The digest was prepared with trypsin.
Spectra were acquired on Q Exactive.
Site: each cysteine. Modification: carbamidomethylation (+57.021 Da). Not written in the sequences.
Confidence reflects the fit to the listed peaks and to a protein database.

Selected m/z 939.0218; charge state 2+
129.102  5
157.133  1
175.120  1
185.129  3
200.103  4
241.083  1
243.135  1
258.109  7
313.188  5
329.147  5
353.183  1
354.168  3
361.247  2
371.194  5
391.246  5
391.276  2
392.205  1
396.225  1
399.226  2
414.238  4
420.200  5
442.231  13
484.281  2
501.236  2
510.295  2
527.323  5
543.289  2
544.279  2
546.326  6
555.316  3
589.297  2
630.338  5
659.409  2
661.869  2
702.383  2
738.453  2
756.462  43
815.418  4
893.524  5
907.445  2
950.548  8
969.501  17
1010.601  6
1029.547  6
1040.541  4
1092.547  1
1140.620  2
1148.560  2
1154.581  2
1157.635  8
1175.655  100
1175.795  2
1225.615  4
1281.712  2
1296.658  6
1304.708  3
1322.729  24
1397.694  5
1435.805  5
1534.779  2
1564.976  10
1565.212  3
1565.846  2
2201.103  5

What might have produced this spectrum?
* LAQELFPQGHPIGQTLK, probability 99%

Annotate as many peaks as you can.
y1-18 = 129.102, a2 = 157.133, b2 = 185.129, internal-AQ = 200.103, internal-EL = 243.135, internal-QE = 258.109, b3 = 313.188, internal-AQE = 329.147, internal-QEL-18 = 353.183, y3 = 361.247, internal-QEL = 371.194, internal-PIGQ = 396.225, a4 = 414.238, internal-PQGH = 420.200, b4 = 442.231, a5 = 527.323, y5 = 546.326, b5 = 555.316, internal-PQGHPI = 630.338, y6 = 659.409, y12^2+ = 661.869, b6 = 702.383, y7-18 = 738.453, y7 = 756.462, y8 = 893.524, y9 = 950.548, y11-18 = 1157.635, y11 = 1175.655, y12-18 = 1304.708, y12 = 1322.729, y13 = 1435.805
Probable second peptide in the scan: IGIDSKPLSVEAAHTAANAPESIPAEAR, charge 3, m/z 939.16; its peaks: y1 = 175.120, b4 = 399.226, y5 = 543.289, y9 = 969.501, y10 = 1040.541, y11 = 1154.581, y12 = 1225.615, b13 = 1281.712, y13 = 1296.658